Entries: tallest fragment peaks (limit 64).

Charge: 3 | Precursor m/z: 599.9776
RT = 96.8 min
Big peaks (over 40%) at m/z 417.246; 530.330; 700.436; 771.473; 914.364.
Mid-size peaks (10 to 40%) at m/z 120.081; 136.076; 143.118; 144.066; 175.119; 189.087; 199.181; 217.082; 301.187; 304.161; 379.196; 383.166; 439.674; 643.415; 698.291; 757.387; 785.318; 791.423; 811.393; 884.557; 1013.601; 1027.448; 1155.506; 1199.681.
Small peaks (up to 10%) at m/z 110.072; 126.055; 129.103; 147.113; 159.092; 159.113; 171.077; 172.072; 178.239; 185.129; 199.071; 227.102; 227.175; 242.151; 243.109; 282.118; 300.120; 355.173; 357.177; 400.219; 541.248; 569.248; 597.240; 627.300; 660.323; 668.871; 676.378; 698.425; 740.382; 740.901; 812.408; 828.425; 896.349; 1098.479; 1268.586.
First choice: DTTSGHWELAGLILER [very high]
Mods: none
Chemical formula: C79H124N22O26
Error: +2.9 ppm
Explained intensity: 72%
Bond coverage: 13 of 15
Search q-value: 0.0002
Neutral mass: 1796.911 Da
Fragment ions:
ion	m/z
y1	175.12
y2	304.16
y3	417.25
y4	530.33
y5	643.42
y6	700.44
y7	771.47
y8	884.56
y9	1013.60
y10	1199.68
y11 2+	668.87
y13 2+	740.90
y14 2+	791.42
b2	217.08
b7	785.32
b8	914.36
b9	1027.45
b10	1098.48
b11	1155.51
b12	1268.59
b15 2+	812.41
y3-NH3	400.22
b2-H2O	199.07
b8-H2O	896.35
b11-H2O 2+	569.25
a2	189.09
LA internal	185.13
LI-CO internal	199.18
LI internal	227.18
LAG internal	242.15
SGH internal	282.12
TSGH internal	383.17
immonium H	110.07
immonium W	159.09

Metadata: The sample material stems from Moorella thermoacetica ATCC 39073. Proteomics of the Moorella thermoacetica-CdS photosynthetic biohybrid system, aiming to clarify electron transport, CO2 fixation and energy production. Sample conditions: strain: ATCC 39073. The digest was prepared with trypsin. MS instrument: Orbitrap Fusion Lumos | fragmentation: HCD.